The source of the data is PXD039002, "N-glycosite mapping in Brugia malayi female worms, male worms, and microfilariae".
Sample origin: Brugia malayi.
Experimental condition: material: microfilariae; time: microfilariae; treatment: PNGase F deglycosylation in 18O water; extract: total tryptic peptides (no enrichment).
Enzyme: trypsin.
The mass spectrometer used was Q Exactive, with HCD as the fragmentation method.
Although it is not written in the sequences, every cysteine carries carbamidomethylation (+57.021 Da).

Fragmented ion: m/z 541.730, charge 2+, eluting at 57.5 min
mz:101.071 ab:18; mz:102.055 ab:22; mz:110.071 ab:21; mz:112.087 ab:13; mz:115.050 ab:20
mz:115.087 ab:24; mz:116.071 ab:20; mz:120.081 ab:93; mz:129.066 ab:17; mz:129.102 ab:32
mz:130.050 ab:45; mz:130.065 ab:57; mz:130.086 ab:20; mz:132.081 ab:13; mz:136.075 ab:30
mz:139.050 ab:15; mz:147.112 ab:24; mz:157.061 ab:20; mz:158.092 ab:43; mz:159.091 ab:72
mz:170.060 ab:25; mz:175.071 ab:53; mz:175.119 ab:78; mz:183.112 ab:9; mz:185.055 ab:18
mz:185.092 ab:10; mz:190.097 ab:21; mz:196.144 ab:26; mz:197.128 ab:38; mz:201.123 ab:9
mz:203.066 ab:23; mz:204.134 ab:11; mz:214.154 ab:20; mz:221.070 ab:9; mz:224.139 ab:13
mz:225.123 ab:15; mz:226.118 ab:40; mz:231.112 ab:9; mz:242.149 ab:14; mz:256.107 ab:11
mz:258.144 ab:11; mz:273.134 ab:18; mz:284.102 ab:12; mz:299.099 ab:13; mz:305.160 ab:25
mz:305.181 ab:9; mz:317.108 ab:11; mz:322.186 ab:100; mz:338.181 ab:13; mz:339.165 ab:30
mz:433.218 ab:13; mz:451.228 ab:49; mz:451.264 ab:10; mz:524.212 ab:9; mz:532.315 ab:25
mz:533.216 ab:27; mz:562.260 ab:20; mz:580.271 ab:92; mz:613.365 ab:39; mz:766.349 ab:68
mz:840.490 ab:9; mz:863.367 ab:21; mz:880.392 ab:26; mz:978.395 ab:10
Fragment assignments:
* 175.119 = y1 +R
* 322.186 = y2 +F
* 451.228 = y3 +E
* 580.271 = y4 +E
* 766.349 = y5 +W
* 880.392 = y6 +N
* 203.066 = b2 +DS
* 317.108 = b3 +N
* 158.092 = y1-NH3
* 305.160 = y2-NH3
* 433.218 = y3-H2O
* 562.260 = y4-H2O
* 863.367 = y6-NH3
* 185.055 = b2-H2O
* 299.099 = b3-H2O
* 175.071 = a2
* 533.216 = p-NH3^2+
* 102.055 = immonium E
* 112.087 = immonium R-NH3
* 120.081 = immonium F
* 159.091 = immonium W
Likeliest peptide: DSNWEEFR
Est. probability: 0.99
Lower-ranked matches: none in contention
Calculated monoisotopic mass: 1081.4465 Da
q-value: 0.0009
From protein: Bm6331 (Bm6331, A0A4E9F2S4)
Position in protein: 301-308
Neutral mass: 1081.445 Da
Order not fixed by the main ion series: D1-S2